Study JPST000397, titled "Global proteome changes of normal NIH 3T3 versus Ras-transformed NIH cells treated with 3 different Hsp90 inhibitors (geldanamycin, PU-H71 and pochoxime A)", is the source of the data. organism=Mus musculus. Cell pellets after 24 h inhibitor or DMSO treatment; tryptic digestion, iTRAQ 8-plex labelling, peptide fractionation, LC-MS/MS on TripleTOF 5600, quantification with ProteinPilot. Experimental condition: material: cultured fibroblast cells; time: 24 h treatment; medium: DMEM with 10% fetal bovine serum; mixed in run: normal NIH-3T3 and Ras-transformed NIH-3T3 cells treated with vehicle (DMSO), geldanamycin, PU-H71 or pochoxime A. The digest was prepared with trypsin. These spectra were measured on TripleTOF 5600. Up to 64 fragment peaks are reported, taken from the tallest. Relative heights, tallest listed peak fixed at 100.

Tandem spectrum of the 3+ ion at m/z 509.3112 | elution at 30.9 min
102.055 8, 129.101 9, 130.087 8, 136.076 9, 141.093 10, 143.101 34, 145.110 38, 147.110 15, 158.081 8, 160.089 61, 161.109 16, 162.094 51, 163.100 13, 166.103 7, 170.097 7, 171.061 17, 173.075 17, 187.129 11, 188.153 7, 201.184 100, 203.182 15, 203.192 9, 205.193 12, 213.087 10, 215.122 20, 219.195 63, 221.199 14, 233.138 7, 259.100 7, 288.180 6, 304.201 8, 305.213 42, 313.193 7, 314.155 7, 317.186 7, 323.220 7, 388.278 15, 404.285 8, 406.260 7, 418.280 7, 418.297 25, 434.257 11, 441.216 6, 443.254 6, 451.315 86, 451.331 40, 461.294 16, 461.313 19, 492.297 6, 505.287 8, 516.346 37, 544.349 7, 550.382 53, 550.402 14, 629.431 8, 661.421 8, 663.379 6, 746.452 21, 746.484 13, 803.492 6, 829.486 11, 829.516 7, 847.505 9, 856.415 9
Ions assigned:
mz,ion
451.32,y1
461.31,b1
746.45,b3
847.51,b4
661.42,y3-H2O
829.49,b4-H2O
305.21,cleaved tag
Shortlist:
  (itraq8)-RWVTDLK(itraq8) (90%)
Modifications: an iTRAQ 8-plex tag on the N-terminus and an iTRAQ 8-plex tag on K7
Chemical formula: C56[13C]14H116N18[15N]2O17
Mass error: -7.9 ppm
Share of listed intensity explained: 17%
From protein: Iodotyrosine deiodinase 1 (Iyd, Q9DCX8)
Position in protein: 164-170
Organism: Mus musculus
Precursor neutral mass: 1524.912 Da
Residues the ladder does not order: W2-V3, D5-L6